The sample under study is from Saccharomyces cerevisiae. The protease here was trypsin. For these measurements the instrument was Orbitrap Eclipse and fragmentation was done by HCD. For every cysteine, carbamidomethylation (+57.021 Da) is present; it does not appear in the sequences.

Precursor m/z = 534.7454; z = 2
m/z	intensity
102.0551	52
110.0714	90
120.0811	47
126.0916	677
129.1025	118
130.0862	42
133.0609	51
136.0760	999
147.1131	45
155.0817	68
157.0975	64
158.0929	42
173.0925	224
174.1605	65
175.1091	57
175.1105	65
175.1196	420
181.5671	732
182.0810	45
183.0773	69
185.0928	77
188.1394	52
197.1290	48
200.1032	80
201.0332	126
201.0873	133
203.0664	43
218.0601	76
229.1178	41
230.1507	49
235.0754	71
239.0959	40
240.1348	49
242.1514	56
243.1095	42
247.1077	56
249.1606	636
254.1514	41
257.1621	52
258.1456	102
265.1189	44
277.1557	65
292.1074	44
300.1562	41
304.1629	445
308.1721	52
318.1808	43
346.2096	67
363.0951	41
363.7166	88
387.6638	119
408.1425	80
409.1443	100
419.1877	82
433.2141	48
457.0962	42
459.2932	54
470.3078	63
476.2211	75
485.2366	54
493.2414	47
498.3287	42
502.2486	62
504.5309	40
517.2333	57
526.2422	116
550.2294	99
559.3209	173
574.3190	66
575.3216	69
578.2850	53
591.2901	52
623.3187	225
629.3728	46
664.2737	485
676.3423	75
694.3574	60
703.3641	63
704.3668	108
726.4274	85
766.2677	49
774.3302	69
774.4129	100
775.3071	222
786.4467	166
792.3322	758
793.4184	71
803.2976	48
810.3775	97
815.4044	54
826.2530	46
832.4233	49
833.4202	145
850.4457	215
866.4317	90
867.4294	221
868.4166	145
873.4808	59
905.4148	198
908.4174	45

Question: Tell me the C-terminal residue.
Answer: Arginine (R).

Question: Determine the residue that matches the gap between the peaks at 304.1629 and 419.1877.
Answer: gap=115.0248; residue=aspartate (D); residue mass=115.0269

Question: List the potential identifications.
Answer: {"YLQNMDER": "very strong, 99%"}

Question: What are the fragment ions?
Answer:
  102.0551 Imm-E
  136.0760 Imm-Y
  158.0929 y1-17
  175.1196 y1
  249.1606 a2
  277.1557 b2
  304.1629 y2
  387.6638 y6-18^2+
  419.1877 y3
  550.2294 y4
  664.2737 y5
  775.3071 y6-17
  792.3322 y6
  905.4148 y7

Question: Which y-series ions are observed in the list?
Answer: y1, y2, y3, y4, y5, y6 and y7.

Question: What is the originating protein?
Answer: Serine/threonine-protein kinase PKH1 (PKH1, Q03407), residues 538 to 545.

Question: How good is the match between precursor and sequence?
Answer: m/z calculated: 534.7426. Resulting error: +5.3 ppm.